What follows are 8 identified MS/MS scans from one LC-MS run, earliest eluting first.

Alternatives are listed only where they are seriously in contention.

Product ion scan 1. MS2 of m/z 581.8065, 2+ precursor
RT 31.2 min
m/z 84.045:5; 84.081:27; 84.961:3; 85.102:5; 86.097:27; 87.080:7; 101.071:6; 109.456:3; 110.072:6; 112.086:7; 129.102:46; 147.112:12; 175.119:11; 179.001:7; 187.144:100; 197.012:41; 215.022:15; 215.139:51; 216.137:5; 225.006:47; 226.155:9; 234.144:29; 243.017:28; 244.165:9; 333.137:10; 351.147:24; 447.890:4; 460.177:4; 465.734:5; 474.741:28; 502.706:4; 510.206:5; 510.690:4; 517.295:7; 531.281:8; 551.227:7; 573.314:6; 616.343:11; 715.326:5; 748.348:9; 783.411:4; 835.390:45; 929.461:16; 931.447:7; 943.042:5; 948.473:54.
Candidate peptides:
  TLLSNERDSK [0.99]
Assignments:
m/z 84.045:5 "immonium E-H2O"; 84.081:27 "immonium K-NH3"; 84.961:3 "?"; 85.102:5 "?"; 86.097:27 "immonium L/I"; 87.080:7 "?"; 101.071:6 "?"; 109.456:3 "?"; 110.072:6 "?"; 112.086:7 "immonium R-NH3"; 129.102:46 "y1-H2O"; 147.112:12 "y1"; 175.119:11 "?"; 179.001:7 "?"; 187.144:100 "a2"; 197.012:41 "?"; 215.022:15 "?"; 215.139:51 "b2"; 216.137:5 "y2-H2O"; 225.006:47 "?"; 226.155:9 "?"; 234.144:29 "y2"; 243.017:28 "?"; 244.165:9 "?"; 333.137:10 "?"; 351.147:24 "?"; 447.890:4 "?"; 460.177:4 "?"; 465.734:5 "y8-H2O^2+"; 474.741:28 "y8^2+"; 502.706:4 "?"; 510.206:5 "?"; 510.690:4 "?"; 517.295:7 "?"; 531.281:8 "y9^2+"; 551.227:7 "?"; 573.314:6 "?"; 616.343:11 "?"; 715.326:5 "?"; 748.348:9 "y6"; 783.411:4 "?"; 835.390:45 "y7"; 929.461:16 "b8"; 931.447:7 "y8-NH3"; 943.042:5 "?"; 948.473:54 "y8".

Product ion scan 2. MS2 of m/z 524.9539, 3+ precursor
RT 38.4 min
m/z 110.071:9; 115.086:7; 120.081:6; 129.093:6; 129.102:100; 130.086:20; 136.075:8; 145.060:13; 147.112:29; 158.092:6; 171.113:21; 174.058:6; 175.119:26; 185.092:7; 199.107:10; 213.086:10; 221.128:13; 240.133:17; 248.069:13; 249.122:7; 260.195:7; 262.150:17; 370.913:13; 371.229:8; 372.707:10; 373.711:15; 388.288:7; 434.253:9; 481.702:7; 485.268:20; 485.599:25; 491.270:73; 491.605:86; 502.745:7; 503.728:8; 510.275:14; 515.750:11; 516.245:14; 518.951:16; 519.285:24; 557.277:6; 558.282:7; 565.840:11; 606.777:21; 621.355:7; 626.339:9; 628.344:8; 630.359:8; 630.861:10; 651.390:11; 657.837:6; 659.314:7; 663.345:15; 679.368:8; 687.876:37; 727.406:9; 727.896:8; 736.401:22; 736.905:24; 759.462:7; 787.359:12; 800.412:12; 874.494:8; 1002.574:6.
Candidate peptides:
  TPDEKKDEIEKIK [0.99]
Assignments:
m/z 110.071:9 "?"; 115.086:7 "?"; 120.081:6 "?"; 129.093:6 "?"; 129.102:100 "y1-H2O"; 130.086:20 "y1-NH3"; 136.075:8 "?"; 145.060:13 "?"; 147.112:29 "y1"; 158.092:6 "?"; 171.113:21 "a2"; 174.058:6 "?"; 175.119:26 "?"; 185.092:7 "?"; 199.107:10 "b2"; 213.086:10 "?"; 221.128:13 "?"; 240.133:17 "?"; 248.069:13 "?"; 249.122:7 "?"; 260.195:7 "y2"; 262.150:17 "?"; 370.913:13 "?"; 371.229:8 "y6-H2O^2+"; 372.707:10 "?"; 373.711:15 "?"; 388.288:7 "y3"; 434.253:9 "?"; 481.702:7 "?"; 485.268:20 "?"; 485.599:25 "?"; 491.270:73 "y12^3+"; 491.605:86 "y12^3+ isotope"; 502.745:7 "?"; 503.728:8 "?"; 510.275:14 "?"; 515.750:11 "?"; 516.245:14 "?"; 518.951:16 "precursor-H2O^3+"; 519.285:24 "precursor-NH3^3+"; 557.277:6 "?"; 558.282:7 "?"; 565.840:11 "y9^2+"; 606.777:21 "?"; 621.355:7 "y10-H2O^2+"; 626.339:9 "?"; 628.344:8 "?"; 630.359:8 "y10^2+"; 630.861:10 "y10^2+ isotope"; 651.390:11 "?"; 657.837:6 "?"; 659.314:7 "?"; 663.345:15 "?"; 679.368:8 "y11-NH3^2+"; 687.876:37 "y11^2+"; 727.406:9 "y12-H2O^2+"; 727.896:8 "y12-NH3^2+"; 736.401:22 "y12^2+"; 736.905:24 "y12^2+ isotope"; 759.462:7 "y6"; 787.359:12 "?"; 800.412:12 "?"; 874.494:8 "y7"; 1002.574:6 "y8".

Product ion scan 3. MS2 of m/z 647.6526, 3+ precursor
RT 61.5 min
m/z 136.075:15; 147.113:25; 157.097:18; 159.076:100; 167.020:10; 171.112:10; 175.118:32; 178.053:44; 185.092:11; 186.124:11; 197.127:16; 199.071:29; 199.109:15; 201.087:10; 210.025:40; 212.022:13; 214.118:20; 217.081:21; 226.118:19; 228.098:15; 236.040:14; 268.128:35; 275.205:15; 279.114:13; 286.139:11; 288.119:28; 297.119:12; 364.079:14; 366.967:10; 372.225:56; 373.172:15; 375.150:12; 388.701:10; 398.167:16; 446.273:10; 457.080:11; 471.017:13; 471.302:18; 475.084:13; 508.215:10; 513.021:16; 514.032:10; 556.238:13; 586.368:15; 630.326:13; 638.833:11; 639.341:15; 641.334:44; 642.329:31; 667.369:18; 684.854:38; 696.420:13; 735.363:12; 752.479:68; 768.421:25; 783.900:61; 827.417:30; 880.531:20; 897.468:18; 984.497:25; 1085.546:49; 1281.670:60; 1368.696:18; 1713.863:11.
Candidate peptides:
  SAESPTSPVTSETGSTFKK [0.99]
Assignments:
m/z 136.075:15 "?"; 147.113:25 "y1"; 157.097:18 "?"; 159.076:100 "b2"; 167.020:10 "?"; 171.112:10 "?"; 175.118:32 "?"; 178.053:44 "?"; 185.092:11 "?"; 186.124:11 "?"; 197.127:16 "?"; 199.071:29 "?"; 199.109:15 "?"; 201.087:10 "?"; 210.025:40 "?"; 212.022:13 "?"; 214.118:20 "?"; 217.081:21 "?"; 226.118:19 "?"; 228.098:15 "?"; 236.040:14 "?"; 268.128:35 "int SPT-H2O"; 275.205:15 "y2"; 279.114:13 "?"; 286.139:11 "int SPT"; 288.119:28 "b3"; 297.119:12 "?"; 364.079:14 "?"; 366.967:10 "?"; 372.225:56 "?"; 373.172:15 "int SPTS"; 375.150:12 "b4"; 388.701:10 "?"; 398.167:16 "?"; 446.273:10 "?"; 457.080:11 "?"; 471.017:13 "?"; 471.302:18 "?"; 475.084:13 "?"; 508.215:10 "?"; 513.021:16 "?"; 514.032:10 "?"; 556.238:13 "?"; 586.368:15 "?"; 630.326:13 "?"; 638.833:11 "?"; 639.341:15 "?"; 641.334:44 "y12^2+"; 642.329:31 "?"; 667.369:18 "y6"; 684.854:38 "y13^2+"; 696.420:13 "?"; 735.363:12 "?"; 752.479:68 "?"; 768.421:25 "y7"; 783.900:61 "y15^2+"; 827.417:30 "y16^2+"; 880.531:20 "?"; 897.468:18 "y8"; 984.497:25 "y9"; 1085.546:49 "y10"; 1281.670:60 "y12"; 1368.696:18 "y13"; 1713.863:11 "?".

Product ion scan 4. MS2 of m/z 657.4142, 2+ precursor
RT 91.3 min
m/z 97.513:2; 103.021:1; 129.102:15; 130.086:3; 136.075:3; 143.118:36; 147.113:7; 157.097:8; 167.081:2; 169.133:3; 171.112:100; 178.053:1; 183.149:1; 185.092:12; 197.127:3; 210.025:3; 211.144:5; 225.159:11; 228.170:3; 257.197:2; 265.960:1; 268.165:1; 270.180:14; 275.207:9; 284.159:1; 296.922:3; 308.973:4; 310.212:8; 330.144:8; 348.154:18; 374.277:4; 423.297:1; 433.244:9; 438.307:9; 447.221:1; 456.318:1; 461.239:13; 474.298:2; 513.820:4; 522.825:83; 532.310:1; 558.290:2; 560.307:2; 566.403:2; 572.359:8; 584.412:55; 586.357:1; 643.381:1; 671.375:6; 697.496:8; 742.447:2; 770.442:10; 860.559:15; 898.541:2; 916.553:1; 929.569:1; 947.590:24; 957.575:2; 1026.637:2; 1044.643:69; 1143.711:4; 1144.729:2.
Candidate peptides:
  AVVPSYIPLVKK [0.99]
Assignments:
m/z 97.513:2 "?"; 103.021:1 "?"; 129.102:15 "y1-H2O"; 130.086:3 "y1-NH3"; 136.075:3 "immonium Y"; 143.118:36 "a2"; 147.113:7 "y1"; 157.097:8 "int PS-CO"; 167.081:2 "int PS-H2O"; 169.133:3 "int VP-CO"; 171.112:100 "b2"; 178.053:1 "?"; 183.149:1 "int IP-CO"; 185.092:12 "int PS"; 197.127:3 "int VP"; 210.025:3 "?"; 211.144:5 "int IP"; 225.159:11 "?"; 228.170:3 "int VK"; 257.197:2 "y2-H2O"; 265.960:1 "?"; 268.165:1 "?"; 270.180:14 "b3"; 275.207:9 "y2"; 284.159:1 "int VPS"; 296.922:3 "?"; 308.973:4 "?"; 310.212:8 "int PLV"; 330.144:8 "int PSY-H2O"; 348.154:18 "int PSY"; 374.277:4 "y3"; 423.297:1 "int IPLV"; 433.244:9 "?"; 438.307:9 "int PLVK"; 447.221:1 "int VPSY"; 456.318:1 "?"; 461.239:13 "int PSYI"; 474.298:2 "y8^2+"; 513.820:4 "y9-H2O^2+"; 522.825:83 "y9^2+"; 532.310:1 "?"; 558.290:2 "int PSYIP"; 560.307:2 "?"; 566.403:2 "?"; 572.359:8 "y10^2+"; 584.412:55 "y5"; 586.357:1 "?"; 643.381:1 "?"; 671.375:6 "int PSYIPL"; 697.496:8 "y6"; 742.447:2 "?"; 770.442:10 "?"; 860.559:15 "y7"; 898.541:2 "?"; 916.553:1 "?"; 929.569:1 "?"; 947.590:24 "y8"; 957.575:2 "?"; 1026.637:2 "y9-H2O"; 1044.643:69 "y9"; 1143.711:4 "y10"; 1144.729:2 "?".

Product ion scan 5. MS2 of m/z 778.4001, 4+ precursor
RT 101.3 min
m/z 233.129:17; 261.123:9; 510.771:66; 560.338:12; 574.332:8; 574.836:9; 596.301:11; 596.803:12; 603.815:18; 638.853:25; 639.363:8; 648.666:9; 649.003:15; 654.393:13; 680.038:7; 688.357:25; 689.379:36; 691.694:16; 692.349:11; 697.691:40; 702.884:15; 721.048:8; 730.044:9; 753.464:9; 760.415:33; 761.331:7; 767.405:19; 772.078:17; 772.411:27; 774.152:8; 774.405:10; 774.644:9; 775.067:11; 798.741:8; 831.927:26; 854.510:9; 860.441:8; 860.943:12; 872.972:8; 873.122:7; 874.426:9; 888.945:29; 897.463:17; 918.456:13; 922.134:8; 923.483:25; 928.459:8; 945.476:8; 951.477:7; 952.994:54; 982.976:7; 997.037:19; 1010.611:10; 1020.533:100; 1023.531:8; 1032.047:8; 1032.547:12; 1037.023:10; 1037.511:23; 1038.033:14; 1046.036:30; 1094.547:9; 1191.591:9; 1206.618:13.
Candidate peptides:
  VLRGVEVTVGHEQEEGGKWPYAGTAEAIK [0.99]
Assignments:
m/z 233.129:17 "int PY-CO"; 261.123:9 "int PY"; 510.771:66 "y10^2+"; 560.338:12 "?"; 574.332:8 "b11^2+"; 574.836:9 "b11^2+ isotope"; 596.301:11 "?"; 596.803:12 "?"; 603.815:18 "y11^2+"; 638.853:25 "b12^2+"; 639.363:8 "?"; 648.666:9 "?"; 649.003:15 "?"; 654.393:13 "b6"; 680.038:7 "?"; 688.357:25 "?"; 689.379:36 "y7"; 691.694:16 "?"; 692.349:11 "?"; 697.691:40 "b19^3+"; 702.884:15 "b13^2+"; 721.048:8 "?"; 730.044:9 "b20^3+"; 753.464:9 "b7"; 760.415:33 "y8"; 761.331:7 "?"; 767.405:19 "b14^2+"; 772.078:17 "?"; 772.411:27 "?"; 774.152:8 "precursor-NH3^4+"; 774.405:10 "precursor-NH3^4+ isotope"; 774.644:9 "?"; 775.067:11 "?"; 798.741:8 "?"; 831.927:26 "b15^2+"; 854.510:9 "b8"; 860.441:8 "b16^2+"; 860.943:12 "b16^2+ isotope"; 872.972:8 "?"; 873.122:7 "?"; 874.426:9 "?"; 888.945:29 "b17^2+"; 897.463:17 "?"; 918.456:13 "?"; 922.134:8 "?"; 923.483:25 "y9"; 928.459:8 "?"; 945.476:8 "?"; 951.477:7 "?"; 952.994:54 "b18^2+"; 982.976:7 "?"; 997.037:19 "?"; 1010.611:10 "?"; 1020.533:100 "y10"; 1023.531:8 "?"; 1032.047:8 "?"; 1032.547:12 "?"; 1037.023:10 "b19-H2O^2+"; 1037.511:23 "?"; 1038.033:14 "?"; 1046.036:30 "b19^2+"; 1094.547:9 "?"; 1191.591:9 "?"; 1206.618:13 "y11".

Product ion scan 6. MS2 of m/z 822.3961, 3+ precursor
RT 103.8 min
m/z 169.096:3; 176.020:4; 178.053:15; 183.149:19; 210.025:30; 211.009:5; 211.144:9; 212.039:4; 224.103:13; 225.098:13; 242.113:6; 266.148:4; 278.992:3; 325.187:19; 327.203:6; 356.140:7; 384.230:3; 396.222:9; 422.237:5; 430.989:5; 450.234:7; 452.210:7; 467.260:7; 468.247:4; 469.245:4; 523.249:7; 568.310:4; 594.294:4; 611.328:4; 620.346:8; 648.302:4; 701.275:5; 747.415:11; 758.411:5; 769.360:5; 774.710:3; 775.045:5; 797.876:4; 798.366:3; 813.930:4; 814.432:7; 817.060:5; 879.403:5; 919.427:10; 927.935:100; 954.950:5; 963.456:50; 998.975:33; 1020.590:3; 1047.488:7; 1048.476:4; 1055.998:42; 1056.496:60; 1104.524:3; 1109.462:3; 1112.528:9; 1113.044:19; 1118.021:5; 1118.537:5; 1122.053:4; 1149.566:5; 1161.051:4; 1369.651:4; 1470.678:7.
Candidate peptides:
  GSPLNAAPYGIESMSQDTEVRSR [0.99]
Assignments:
m/z 169.096:3 "int AP"; 176.020:4 "?"; 178.053:15 "?"; 183.149:19 "int PL-CO"; 210.025:30 "?"; 211.009:5 "?"; 211.144:9 "int PL"; 212.039:4 "?"; 224.103:13 "b3-H2O"; 225.098:13 "?"; 242.113:6 "b3"; 266.148:4 "?"; 278.992:3 "?"; 325.187:19 "int PLN"; 327.203:6 "?"; 356.140:7 "?"; 384.230:3 "?"; 396.222:9 "int PLNA"; 422.237:5 "?"; 430.989:5 "?"; 450.234:7 "?"; 452.210:7 "b5-NH3"; 467.260:7 "int PLNAA"; 468.247:4 "?"; 469.245:4 "b5"; 523.249:7 "b6-NH3"; 568.310:4 "?"; 594.294:4 "b7-NH3"; 611.328:4 "?"; 620.346:8 "?"; 648.302:4 "y11^2+"; 701.275:5 "?"; 747.415:11 "y6"; 758.411:5 "?"; 769.360:5 "y13^2+"; 774.710:3 "?"; 775.045:5 "?"; 797.876:4 "y14^2+"; 798.366:3 "?"; 813.930:4 "?"; 814.432:7 "?"; 817.060:5 "?"; 879.403:5 "y15^2+"; 919.427:10 "y16-NH3^2+"; 927.935:100 "y16^2+"; 954.950:5 "y17-NH3^2+"; 963.456:50 "y17^2+"; 998.975:33 "y18^2+"; 1020.590:3 "?"; 1047.488:7 "y19-NH3^2+"; 1048.476:4 "?"; 1055.998:42 "y19^2+"; 1056.496:60 "y19^2+ isotope"; 1104.524:3 "?"; 1109.462:3 "?"; 1112.528:9 "y20^2+"; 1113.044:19 "?"; 1118.021:5 "?"; 1118.537:5 "?"; 1122.053:4 "?"; 1149.566:5 "?"; 1161.051:4 "y21^2+"; 1369.651:4 "?"; 1470.678:7 "?".

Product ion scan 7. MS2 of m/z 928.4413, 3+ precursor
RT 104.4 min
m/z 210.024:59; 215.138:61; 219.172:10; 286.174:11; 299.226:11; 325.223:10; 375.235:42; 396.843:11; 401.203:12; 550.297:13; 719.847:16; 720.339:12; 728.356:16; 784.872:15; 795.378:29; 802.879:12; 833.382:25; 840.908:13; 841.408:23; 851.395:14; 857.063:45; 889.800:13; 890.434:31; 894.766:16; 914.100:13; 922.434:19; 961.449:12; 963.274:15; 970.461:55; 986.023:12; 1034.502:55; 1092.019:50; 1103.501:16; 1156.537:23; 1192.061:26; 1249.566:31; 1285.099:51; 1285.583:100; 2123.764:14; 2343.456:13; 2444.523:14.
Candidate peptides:
  TLADAEDKC[Carbamidomethyl]VIEGNNC[Carbamidomethyl]TFVRDLSR [0.90]
Assignments:
m/z 210.024:59 "?"; 215.138:61 "b2"; 219.172:10 "?"; 286.174:11 "b3"; 299.226:11 "?"; 325.223:10 "?"; 375.235:42 "y3"; 396.843:11 "?"; 401.203:12 "b4"; 550.297:13 "?"; 719.847:16 "y12^2+"; 720.339:12 "?"; 728.356:16 "?"; 784.872:15 "?"; 795.378:29 "?"; 802.879:12 "?"; 833.382:25 "y21^3+"; 840.908:13 "y14^2+"; 841.408:23 "y14^2+ isotope"; 851.395:14 "?"; 857.063:45 "y22^3+"; 889.800:13 "?"; 890.434:31 "y15^2+"; 894.766:16 "?"; 914.100:13 "?"; 922.434:19 "precursor-H2O^3+"; 961.449:12 "y16-H2O^2+"; 963.274:15 "?"; 970.461:55 "y16^2+"; 986.023:12 "?"; 1034.502:55 "y17^2+"; 1092.019:50 "y18^2+"; 1103.501:16 "b10"; 1156.537:23 "y19^2+"; 1192.061:26 "y20^2+"; 1249.566:31 "y21^2+"; 1285.099:51 "y22^2+"; 1285.583:100 "?"; 2123.764:14 "?"; 2343.456:13 "?"; 2444.523:14 "?".

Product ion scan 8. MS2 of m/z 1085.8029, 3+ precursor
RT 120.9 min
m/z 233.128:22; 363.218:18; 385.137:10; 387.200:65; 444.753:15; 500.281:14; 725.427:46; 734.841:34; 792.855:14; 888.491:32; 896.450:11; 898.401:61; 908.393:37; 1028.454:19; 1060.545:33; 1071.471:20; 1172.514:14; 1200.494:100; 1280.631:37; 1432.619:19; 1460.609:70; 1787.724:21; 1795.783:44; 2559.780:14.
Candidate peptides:
  YNMRVEDYEPYPDDGMGYGDYPKLPDR [0.90]
Assignments:
m/z 233.128:22 "?"; 363.218:18 "y6^2+"; 385.137:10 "int PDDG"; 387.200:65 "y3"; 444.753:15 "y7^2+"; 500.281:14 "y4"; 725.427:46 "y6"; 734.841:34 "y13^2+"; 792.855:14 "?"; 888.491:32 "y7"; 896.450:11 "?"; 898.401:61 "y16^2+"; 908.393:37 "b7"; 1028.454:19 "y18^2+"; 1060.545:33 "y9"; 1071.471:20 "b8"; 1172.514:14 "?"; 1200.494:100 "b9"; 1280.631:37 "y11"; 1432.619:19 "a11"; 1460.609:70 "b11"; 1787.724:21 "b14"; 1795.783:44 "y16"; 2559.780:14 "?".

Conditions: The study covers Homo sapiens and Mus musculus. Proteins were cut into peptides with trypsin. Tandem mass spectra were obtained on Q Exactive.